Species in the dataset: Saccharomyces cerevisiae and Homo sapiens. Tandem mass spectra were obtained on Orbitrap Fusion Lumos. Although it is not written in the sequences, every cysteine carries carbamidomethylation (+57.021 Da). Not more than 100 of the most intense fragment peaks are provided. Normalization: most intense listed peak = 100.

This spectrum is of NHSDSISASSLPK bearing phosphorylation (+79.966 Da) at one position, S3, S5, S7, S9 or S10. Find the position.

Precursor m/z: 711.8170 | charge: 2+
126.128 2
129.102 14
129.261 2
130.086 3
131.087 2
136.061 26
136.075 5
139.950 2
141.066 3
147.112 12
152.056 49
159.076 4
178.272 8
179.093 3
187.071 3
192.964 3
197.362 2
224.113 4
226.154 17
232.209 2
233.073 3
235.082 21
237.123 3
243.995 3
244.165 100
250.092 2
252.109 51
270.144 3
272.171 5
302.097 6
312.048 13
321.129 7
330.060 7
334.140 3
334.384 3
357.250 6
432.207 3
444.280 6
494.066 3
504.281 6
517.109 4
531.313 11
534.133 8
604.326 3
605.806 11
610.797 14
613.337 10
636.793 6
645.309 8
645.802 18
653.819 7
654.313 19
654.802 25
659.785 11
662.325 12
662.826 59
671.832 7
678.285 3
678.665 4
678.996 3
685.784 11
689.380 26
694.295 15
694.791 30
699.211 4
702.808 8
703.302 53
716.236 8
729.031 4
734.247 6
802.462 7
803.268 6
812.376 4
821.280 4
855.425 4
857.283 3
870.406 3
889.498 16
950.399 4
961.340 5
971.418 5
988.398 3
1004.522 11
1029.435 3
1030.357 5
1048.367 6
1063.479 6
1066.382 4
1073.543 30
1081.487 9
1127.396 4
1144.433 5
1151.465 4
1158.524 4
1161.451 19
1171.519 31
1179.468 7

Compatible with b4 at 534.133, y9 at 889.498 and y10 at 1004.522: S3. Not compatible: S5. Modification at S3 explains y7 at 689.380, y9 at 889.498 and y10 at 1004.522; modification at S7 does not. The ions y5 at 531.313, y7 at 689.380 and y9 at 889.498 fit S3 and not S9. site: S3 | peptide: NHS(ph)DSISASSLPK.

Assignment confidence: high
Labelled peaks:
ion	m/z
y1-H2O	129.10
y1-NH3	130.09
internal-SA-H2O	141.07
y1	147.11
internal-SA	159.08
a2	224.11
y2-H2O	226.15
b2-NH3	235.08
y2	244.17
b2	252.11
b3-H3PO4	321.13
y3	357.25
y4	444.28
b4-NH3	517.11
y5	531.31
b4	534.13
y12-H3PO4++	605.81
p-H3PO4++	662.83
y7	689.38
p-H2O++	702.81
p-NH3++	703.30
b6-H2O	716.24
b6	734.25
y8	802.46
b7-H2O	803.27
b7	821.28
y9	889.50
b9-H2O	961.34
y10	1004.52
b10-H2O	1048.37
b10	1066.38
y11-H3PO4	1073.54
b11-H3PO4	1081.49
a11	1151.47
b11-H2O	1161.45
y11	1171.52
b11	1179.47